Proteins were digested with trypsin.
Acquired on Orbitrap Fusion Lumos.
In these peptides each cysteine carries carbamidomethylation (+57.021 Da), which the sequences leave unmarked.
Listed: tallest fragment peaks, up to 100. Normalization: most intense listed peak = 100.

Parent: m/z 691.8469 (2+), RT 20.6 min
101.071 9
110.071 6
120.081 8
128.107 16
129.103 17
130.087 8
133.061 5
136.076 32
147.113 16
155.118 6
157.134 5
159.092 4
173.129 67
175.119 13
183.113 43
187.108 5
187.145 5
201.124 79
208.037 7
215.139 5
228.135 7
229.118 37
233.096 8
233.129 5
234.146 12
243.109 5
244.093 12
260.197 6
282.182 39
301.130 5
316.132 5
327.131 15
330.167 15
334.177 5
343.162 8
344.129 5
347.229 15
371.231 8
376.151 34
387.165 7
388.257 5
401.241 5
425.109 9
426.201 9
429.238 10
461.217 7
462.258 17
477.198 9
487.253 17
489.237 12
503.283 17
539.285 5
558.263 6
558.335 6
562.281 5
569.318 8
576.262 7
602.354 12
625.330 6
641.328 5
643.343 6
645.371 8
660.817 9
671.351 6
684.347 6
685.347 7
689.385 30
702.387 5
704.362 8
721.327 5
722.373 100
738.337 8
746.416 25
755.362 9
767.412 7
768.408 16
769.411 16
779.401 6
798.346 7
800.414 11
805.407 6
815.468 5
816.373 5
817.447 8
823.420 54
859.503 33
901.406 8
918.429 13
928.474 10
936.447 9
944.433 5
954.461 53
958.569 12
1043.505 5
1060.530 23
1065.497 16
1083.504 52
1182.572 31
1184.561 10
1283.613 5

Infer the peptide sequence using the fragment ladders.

At charge 2+, a precursor m/z of 691.8469 gives a neutral mass of 1381.679 Da.

y series from the C-terminal end, starting value H2O + H+ (19.018):
y1 147.113: +128.095 = K
y2 234.146: +87.033 = S
y3 347.229: +113.083 = L/I
y4 462.258: +115.029 = D
y6 722.373: +260.115 = tentatively L/I + M(+15.99), or P + Y, order unknown
y7 823.420: +101.047 = T
y8 954.461: +131.041 = M
y9 1083.504: +129.043 = E
y10 1182.572: +99.068 = V
y11 1283.613: +101.041 = T
Whole peptide (MH+) minus the last y ion: 99.07 = V

b ions in order from the N-terminus, measured from a proton (1.007):
b2 201.124: +200.117 = tentatively L/I + S, or T + V, order unknown
b4 429.238: +228.114 = tentatively D + L/I, or E + V, order unknown

What the steps support is VTVEMT<gap 260.115>DLSK; they leave the rest open. Mass does not tell L from I, so L stands for either.

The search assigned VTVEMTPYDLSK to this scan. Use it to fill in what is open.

260.115 Da is PY, whose residues add up to 260.116.
Its calculated mass is 1381.680 Da, and the precursor gives 1381.679.

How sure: confident
Labelled peaks: 129.103 (y1-H2O) | 130.087 (y1-NH3) | 136.076 (Y immonium) | 147.113 (y1) | 173.129 (a2) | 183.113 (b2-H2O) | 201.124 (b2) | 229.118 (internal-VE) | 233.096 (internal-MT) | 234.146 (y2) | 282.182 (b3-H2O) | 330.167 (internal-TVE) | 347.229 (y3) | 376.151 (internal-PYD) | 401.241 (a4) | 429.238 (b4) | 462.258 (y4) | 477.198 (internal-TPYD) | 489.237 (internal-PYDL) | 704.362 (y6-H2O) | 722.373 (y6) | 805.407 (y7-H2O) | 823.420 (y7) | 936.447 (y8-H2O) | 954.461 (y8) | 1065.497 (y9-H2O) | 1083.504 (y9) | 1182.572 (y10) | 1283.613 (y11)